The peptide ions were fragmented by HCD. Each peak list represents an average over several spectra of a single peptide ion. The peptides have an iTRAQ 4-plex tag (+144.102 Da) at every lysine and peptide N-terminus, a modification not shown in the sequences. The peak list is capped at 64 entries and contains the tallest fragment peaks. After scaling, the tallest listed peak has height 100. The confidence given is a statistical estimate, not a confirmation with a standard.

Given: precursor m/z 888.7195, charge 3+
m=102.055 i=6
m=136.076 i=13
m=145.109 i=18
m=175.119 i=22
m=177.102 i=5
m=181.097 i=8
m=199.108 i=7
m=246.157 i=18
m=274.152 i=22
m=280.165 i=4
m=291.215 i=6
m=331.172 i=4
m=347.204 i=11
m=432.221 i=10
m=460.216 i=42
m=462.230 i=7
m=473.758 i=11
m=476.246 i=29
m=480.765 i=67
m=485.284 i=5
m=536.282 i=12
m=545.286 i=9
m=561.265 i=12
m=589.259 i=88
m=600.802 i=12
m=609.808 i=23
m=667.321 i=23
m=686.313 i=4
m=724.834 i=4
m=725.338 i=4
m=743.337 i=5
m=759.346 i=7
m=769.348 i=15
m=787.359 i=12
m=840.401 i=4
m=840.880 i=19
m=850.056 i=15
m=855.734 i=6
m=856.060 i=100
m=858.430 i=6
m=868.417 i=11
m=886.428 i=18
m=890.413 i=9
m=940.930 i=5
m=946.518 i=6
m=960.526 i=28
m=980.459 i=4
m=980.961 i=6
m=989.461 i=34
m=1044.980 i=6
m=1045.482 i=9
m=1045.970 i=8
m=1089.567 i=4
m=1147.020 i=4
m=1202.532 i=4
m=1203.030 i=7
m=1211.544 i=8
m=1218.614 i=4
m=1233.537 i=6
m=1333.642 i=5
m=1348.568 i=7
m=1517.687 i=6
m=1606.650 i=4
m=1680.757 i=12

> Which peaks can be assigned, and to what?
mz,ion
175.12,y1 +R
246.16,y2 +A
347.20,y3 +T
476.25,y4 +E
960.53,y7 +PKD
480.77,y7++
1089.57,y8 +E
545.29,y8++
1218.61,y9 +E
609.81,y9++
1333.64,y10 +D
667.32,y10++
724.83,y11++ +D
274.15,b1 +E
331.17,b2 +G
460.22,b3 +E
589.26,b4 +E
686.31,b5 +P
787.36,b6 +T
886.43,b7 +V
536.28,y8-H2O++
600.80,y9-H2O++
1517.69,y12-H3PO4
759.35,y12-H3PO4++
1680.76,y13-H3PO4
840.88,y13-H3PO4++
890.41,y14-H3PO4++
940.93,y15-H3PO4++
989.46,y16-H3PO4++
1147.02,y19-H3PO4++
769.35,b6-H2O
868.42,b7-H2O
1233.54,b10-H3PO4
1348.57,b11-H3PO4
1606.65,b13-H3PO4
1045.97,b16-H3PO4++
432.22,a3
561.27,a4
858.43,a7
856.06,precursor-H3PO4+++
181.10,int(PT-H2O)
199.11,int(PT)
485.28,int(PKD)
102.06,imm E
136.08,imm Y
145.11,tag ion
725.34,y11++ isotope

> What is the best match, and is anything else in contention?
  EGEEPTVYS(ph)DDEEPKDETAR: 99%

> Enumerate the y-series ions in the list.
y1, y2, y3, y4, y7, y8, y9, y10 and y11.

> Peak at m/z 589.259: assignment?
That peak, m/z 589.259, is b4: the first 4 residues (EGEE), charge 1+.

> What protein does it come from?
Membrane-associated progesterone receptor component 1 (Pgrmc1, O55022), residues 173 to 192.

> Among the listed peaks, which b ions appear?
b1, b2, b3, b4, b5, b6 and b7.